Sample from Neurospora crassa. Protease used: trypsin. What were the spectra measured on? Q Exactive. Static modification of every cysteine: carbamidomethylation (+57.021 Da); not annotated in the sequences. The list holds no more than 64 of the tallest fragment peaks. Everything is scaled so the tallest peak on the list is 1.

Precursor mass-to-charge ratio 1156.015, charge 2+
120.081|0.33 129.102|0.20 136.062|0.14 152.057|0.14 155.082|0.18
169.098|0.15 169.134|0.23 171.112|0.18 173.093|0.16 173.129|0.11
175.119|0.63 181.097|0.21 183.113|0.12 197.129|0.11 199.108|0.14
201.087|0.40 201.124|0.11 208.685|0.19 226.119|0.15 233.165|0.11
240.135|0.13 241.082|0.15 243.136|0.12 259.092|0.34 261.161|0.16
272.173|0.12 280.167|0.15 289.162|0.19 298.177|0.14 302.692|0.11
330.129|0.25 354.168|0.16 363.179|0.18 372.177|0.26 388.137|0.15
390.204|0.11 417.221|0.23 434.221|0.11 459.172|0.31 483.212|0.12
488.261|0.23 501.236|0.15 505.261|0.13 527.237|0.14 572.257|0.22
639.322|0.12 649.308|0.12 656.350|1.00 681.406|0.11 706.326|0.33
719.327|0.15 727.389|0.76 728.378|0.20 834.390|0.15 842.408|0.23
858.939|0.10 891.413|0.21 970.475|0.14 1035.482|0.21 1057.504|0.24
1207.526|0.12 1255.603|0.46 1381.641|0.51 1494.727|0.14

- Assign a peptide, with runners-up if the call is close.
  1) AEEELFLGS(ph)PTSQDAPAAQNR: 0.99

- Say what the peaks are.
  y1	175.119
y2	289.162
y3	417.221
y4	488.261
y6	656.350
y7	727.389
y8	842.408
y9	970.475
y10	1057.504
y12	1255.603
b2	201.087
b3	330.129
b4	459.172
b5	572.257
b6	719.327
y6-17	639.322
y14-98	1381.641
y15-98	1494.727
a2	173.093
int(AP)	169.098
int(LG)	171.112
int(PT-18)	181.097
int(PT)	199.108
int(LF-28)	233.165
int(APA)	240.135
int(EE-18)	241.082
int(EL)	243.136
int(EE)	259.092
int(LF)	261.161
int(EEL-18)	354.168
int(EEL)	372.177
int(EEE)	388.137
int(ELF)	390.204
imm. F	120.081

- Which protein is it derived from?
  Rho guanyl nucleotide exchange factor (rgf3, V5IQ08), residues 71 to 91.

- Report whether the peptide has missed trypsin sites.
  Zero missed sites.